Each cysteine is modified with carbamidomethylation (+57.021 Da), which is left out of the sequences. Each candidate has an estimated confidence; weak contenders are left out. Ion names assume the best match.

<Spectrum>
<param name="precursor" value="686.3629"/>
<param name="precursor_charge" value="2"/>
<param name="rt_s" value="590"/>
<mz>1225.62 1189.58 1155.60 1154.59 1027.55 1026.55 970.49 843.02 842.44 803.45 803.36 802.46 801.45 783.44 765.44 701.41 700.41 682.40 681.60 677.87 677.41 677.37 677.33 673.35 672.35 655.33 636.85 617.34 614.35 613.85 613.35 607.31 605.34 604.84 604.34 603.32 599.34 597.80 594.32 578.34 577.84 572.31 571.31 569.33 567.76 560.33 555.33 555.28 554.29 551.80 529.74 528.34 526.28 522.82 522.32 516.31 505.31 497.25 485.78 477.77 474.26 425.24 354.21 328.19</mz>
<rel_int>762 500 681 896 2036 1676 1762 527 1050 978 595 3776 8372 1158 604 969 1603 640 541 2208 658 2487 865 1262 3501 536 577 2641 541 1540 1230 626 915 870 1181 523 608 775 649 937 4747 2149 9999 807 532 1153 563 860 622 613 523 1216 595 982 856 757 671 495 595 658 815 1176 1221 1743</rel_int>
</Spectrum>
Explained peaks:
474.26,y4
571.31,y5
672.35,y6
594.32,y12^2+
528.34,b6
700.41,b8
801.45,b9
1026.55,b11
1154.59,b12
577.84,b12^2+
1225.62,b13
613.35,b13^2+
328.19,y3-H2O
554.29,y5-NH3
655.33,y6-NH3
477.77,y9-H2O^2+
682.40,b8-H2O
783.44,b9-H2O
677.37,p-H2O^2+
572.31,y5 isotope
673.35,y6 isotope
802.46,b9 isotope
1155.60,b12 isotope
Match: AIGTGKTATPQQAQ [high]
Modifications: none | Calculated monoisotopic mass: 1370.7154 Da | Precursor mass error: -3.0 ppm | Species: Homo sapiens | Peptide ends: one end was not made by the enzyme | Order not shown by the fragments: A1-I2, G3-K6, T7-A8

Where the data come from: organism=Homo sapiens. The peptides come from proteins digested with chymotrypsin. Mass spectrometer: timsTOF Pro 2. Fragment masses are of low resolution, good to about 0.5 m/z.